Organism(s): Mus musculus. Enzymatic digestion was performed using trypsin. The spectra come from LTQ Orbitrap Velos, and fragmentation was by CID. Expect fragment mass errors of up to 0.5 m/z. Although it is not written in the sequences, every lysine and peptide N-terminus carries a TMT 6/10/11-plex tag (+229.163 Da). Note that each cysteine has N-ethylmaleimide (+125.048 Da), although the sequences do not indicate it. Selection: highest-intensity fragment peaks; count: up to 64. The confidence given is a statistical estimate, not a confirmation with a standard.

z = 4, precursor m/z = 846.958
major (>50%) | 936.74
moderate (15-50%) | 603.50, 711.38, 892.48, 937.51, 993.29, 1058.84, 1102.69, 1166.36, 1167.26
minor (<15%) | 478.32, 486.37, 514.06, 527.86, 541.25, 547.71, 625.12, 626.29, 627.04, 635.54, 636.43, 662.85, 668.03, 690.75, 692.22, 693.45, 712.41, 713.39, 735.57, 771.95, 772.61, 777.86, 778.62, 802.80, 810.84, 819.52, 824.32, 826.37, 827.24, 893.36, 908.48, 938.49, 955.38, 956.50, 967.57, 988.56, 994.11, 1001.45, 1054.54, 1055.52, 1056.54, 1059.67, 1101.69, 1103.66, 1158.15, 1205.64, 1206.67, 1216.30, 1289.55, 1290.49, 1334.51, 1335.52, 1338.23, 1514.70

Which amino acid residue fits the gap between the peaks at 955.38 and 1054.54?
For a gap of 99.16, the match is valine (V), with residue mass 99.07.

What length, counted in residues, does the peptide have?
Its length is 25 residues.

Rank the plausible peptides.
QQPQPFVQSMLPQKPHFGAVEETFR
Assignment confidence: 99%

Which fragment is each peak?
908.48 y8, 1055.52 y9, 824.32 y12++, 936.74 y14++, 625.12 y14+++, 993.29 y15++, 1058.84 y16++, 1166.36 y18++, 892.48 y21+++, 486.37 b2, 711.38 b4, 955.38 b6, 1054.54 b7, 635.54 b9++, 693.45 b4-H2O, 712.41 b4 13C, 956.50 b6 13C, 1056.54 y9 13C

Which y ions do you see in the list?
y8, y9, y12, y14, y15, y16, y18 and y21.

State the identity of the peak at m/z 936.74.
m/z: 936.74 | Ion: y14++ | Description: the last 14 residues (PQKPHFGAVEETFR), charge 2+